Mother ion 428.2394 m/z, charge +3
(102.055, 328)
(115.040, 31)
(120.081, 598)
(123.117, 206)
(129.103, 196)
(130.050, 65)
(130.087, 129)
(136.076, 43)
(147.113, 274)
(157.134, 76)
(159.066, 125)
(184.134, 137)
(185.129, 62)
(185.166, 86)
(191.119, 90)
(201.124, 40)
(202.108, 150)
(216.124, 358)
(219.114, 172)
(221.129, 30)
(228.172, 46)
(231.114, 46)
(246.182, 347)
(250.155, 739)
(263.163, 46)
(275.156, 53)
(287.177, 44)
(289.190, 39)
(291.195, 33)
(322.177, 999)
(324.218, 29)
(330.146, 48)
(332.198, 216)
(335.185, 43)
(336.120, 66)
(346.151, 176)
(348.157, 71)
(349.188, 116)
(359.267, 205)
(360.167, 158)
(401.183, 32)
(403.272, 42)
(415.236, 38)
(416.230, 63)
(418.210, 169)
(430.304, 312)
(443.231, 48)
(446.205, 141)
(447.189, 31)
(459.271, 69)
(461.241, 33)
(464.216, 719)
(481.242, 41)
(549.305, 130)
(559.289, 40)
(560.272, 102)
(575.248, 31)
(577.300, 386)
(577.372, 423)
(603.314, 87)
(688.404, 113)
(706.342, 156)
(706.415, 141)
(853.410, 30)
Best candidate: KGYDIEFALVK (confidence 0.99)
Modifications: none
Matched intensity: 58%
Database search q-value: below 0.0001
Stretches of unproven order: K1-G2
Annotation:
  102.055 immonium E
  120.081 immonium F
  129.103 y1-H2O
  130.087 y1-NH3
  136.076 immonium Y
  147.113 y1
  157.134 int(AL-CO)
  185.129 int(AL)
  191.119 int(FA-CO)
  219.114 int(FA)
  228.172 y2-H2O
  246.182 y2
  289.190 y5++
  330.146 int(EFA-H2O)
  332.198 int(FAL)
  336.120 int(GYD)
  348.157 int(EFA)
  349.188 b3
  359.267 y3
  430.304 y4
  446.205 b4-H2O
  447.189 b4-NH3
  461.241 int(IEFA)
  464.216 b4
  549.305 y9++
  559.289 b5-H2O
  560.272 b5-NH3
  577.300 b5
  577.372 y5
  688.404 y6-H2O
  706.342 b6
  706.415 y6
  853.410 b7

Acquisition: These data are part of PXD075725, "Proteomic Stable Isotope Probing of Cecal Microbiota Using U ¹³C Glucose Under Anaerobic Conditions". Proteins were subjected to digestion with trypsin. Data were collected with HCD fragmentation on Orbitrap Fusion Lumos.